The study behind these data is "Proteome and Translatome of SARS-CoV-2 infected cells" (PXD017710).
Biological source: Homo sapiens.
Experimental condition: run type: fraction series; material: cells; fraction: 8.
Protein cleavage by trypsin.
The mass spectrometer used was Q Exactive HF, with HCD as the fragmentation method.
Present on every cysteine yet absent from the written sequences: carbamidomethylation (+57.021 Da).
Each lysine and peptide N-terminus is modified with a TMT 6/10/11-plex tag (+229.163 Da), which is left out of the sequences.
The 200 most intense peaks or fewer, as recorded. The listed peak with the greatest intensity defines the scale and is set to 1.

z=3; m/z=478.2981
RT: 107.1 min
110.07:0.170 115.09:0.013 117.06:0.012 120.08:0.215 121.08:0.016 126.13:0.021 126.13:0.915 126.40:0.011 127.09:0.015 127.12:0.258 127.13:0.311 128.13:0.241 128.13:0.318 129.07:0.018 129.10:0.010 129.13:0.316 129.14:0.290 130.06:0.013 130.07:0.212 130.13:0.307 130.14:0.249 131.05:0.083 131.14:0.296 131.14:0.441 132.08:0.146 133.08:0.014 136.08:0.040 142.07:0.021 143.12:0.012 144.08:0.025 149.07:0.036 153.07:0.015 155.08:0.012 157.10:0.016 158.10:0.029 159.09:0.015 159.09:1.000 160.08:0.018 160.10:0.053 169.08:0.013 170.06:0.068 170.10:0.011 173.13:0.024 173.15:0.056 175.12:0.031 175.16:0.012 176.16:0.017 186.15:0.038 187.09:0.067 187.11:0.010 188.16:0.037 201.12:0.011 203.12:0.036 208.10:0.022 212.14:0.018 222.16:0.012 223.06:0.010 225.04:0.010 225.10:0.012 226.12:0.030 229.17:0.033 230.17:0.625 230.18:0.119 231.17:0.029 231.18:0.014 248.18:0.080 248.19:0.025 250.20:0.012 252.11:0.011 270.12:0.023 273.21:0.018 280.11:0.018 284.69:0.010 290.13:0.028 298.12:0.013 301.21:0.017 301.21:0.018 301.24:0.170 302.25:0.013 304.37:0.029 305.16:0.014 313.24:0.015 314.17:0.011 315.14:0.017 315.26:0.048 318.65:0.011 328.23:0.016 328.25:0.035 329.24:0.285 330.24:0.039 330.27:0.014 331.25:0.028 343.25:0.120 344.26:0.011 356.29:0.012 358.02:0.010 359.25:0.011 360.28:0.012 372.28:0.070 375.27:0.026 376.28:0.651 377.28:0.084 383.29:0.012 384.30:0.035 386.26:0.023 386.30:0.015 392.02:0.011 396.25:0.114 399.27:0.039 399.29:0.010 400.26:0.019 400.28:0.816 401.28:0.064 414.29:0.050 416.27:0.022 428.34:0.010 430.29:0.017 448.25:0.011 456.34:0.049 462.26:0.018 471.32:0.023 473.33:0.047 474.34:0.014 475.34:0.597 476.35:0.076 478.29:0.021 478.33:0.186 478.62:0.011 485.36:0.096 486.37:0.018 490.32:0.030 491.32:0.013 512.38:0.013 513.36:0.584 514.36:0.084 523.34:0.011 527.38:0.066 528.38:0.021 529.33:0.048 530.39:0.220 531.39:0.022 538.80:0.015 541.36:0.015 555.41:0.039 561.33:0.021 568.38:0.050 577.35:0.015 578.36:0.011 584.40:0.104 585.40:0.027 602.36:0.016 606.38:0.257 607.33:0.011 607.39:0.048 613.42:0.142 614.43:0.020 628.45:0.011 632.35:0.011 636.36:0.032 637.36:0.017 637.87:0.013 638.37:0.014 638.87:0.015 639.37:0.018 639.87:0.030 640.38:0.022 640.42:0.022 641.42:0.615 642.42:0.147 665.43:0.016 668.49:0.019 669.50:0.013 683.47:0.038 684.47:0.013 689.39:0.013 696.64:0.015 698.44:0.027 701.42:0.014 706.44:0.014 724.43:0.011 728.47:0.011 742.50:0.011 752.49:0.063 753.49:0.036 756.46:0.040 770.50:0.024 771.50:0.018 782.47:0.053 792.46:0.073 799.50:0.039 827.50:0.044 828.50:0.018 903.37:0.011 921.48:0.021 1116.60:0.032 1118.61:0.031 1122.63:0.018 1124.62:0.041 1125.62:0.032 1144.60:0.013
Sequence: VALQWMVK - 99%
Calculated monoisotopic mass: 1431.8678 Da
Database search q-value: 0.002
From protein: Symplekin (SYMPK, Q92797)
Species: Homo sapiens
Precursor neutral mass: 1431.872 Da
Order not shown by the fragments: none
Interpreted peaks:
126.13 reporter ion
126.13 reporter ion
127.12 reporter ion
127.13 reporter ion
128.13 reporter ion
128.13 reporter ion
129.13 reporter ion
129.14 reporter ion
130.13 reporter ion
130.14 reporter ion
131.14 reporter ion
131.14 reporter ion
159.09 imm. W
160.10 imm. W 13C
230.17 tag ion
231.17 tag ion 13C
301.24 a1
302.25 a1 13C
315.14 internal-QW
329.24 b1
330.24 b1 13C
359.25 y1-NH3
372.28 a2
376.28 y1
377.28 y1 13C
400.28 b2
401.28 b2 13C
475.34 y2
476.35 y2 13C
485.36 a3
486.37 a3 13C
513.36 b3
514.36 b3 13C
606.38 y3
607.39 y3 13C
613.42 a4
614.43 a4 13C
641.42 b4
642.42 b4 13C
792.46 y4
799.50 a5
827.50 b5
828.50 b5 13C